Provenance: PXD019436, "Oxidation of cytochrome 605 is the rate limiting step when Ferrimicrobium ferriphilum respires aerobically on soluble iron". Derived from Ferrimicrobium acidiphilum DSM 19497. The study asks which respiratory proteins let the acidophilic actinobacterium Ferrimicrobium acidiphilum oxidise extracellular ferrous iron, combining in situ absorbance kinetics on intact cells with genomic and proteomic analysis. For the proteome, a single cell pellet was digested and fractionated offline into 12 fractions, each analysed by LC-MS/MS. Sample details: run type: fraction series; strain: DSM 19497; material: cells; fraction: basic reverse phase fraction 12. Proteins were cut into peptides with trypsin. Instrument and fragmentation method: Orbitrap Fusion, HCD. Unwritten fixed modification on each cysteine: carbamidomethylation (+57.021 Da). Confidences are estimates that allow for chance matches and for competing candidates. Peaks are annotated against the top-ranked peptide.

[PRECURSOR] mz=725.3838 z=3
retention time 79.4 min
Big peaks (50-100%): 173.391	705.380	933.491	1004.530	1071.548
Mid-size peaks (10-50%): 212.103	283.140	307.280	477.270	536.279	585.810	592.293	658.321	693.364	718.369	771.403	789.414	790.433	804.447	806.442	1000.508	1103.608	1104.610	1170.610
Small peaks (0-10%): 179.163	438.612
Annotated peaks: 477.270: y4, 592.293: y5 +D, 705.380: y6 +I, 804.447: y7 +V, 933.491: y8 +E, 1004.530: y9 +A, 1103.608: y10 +V, 693.364: y13²⁺ +PNA, 718.369: b7, 789.414: b8 +A, 1000.508: b10 +PN, 1071.548: b11 +A, 1170.610: b12 +V, 771.403: b8-H2O, 212.103: int. PN, 283.140: int. APN, 1104.610: y10 iso1
Likeliest peptide: LSGPYSLAPNAVAEVIDTQTK
Conf.: 99%
Not ruled out: none in contention
Formula: C96H156N24O33 | Calculated monoisotopic mass: 2173.1267 Da | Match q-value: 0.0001 | Protein: Uncharacterized protein (FEAC_09450, A0A0D8FVC6) | Residues whose order the peaks leave open: L1-L7, P9-N10, T18-K21